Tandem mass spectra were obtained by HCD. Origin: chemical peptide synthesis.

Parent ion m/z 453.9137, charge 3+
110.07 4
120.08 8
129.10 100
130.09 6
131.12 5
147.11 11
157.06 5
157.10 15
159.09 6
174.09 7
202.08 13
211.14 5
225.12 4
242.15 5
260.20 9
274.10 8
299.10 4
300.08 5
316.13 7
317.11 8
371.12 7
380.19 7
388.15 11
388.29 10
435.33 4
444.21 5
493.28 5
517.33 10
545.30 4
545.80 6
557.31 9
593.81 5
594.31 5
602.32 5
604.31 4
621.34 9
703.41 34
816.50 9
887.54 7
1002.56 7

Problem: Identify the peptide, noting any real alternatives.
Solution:
1) GVNSDAIWEKIK	very high

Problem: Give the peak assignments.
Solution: 129.10 a(2); 703.41 y(5); 157.10 b(2); 202.08 internal NS; 147.11 y(1); 388.15 internal NSDA; 388.29 y(3); 517.33 y(4); 260.20 y(2); 816.50 y(6); 557.31 internal IWEK; 274.10 internal SDA; 317.11 internal NSD; 174.09 internal NS-28; 887.54 y(7); 316.13 internal WE; 1002.56 y(8); 130.09 y(1)-17; 159.09 imm. W; 602.32 y(10)(2+); 594.31 y(10)-17(2+) M+1; 593.81 y(10)-17(2+); 545.30 y(9)(2+); 299.10 internal NSD-18

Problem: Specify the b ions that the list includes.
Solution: b2.

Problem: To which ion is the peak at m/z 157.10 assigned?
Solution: m/z 157.10 is labelled b(2), which refers to the first 2 residues (GV), charge 1+.

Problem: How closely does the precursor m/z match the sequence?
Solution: With a calculated m/z of 453.9137, the error comes to -0.1 ppm.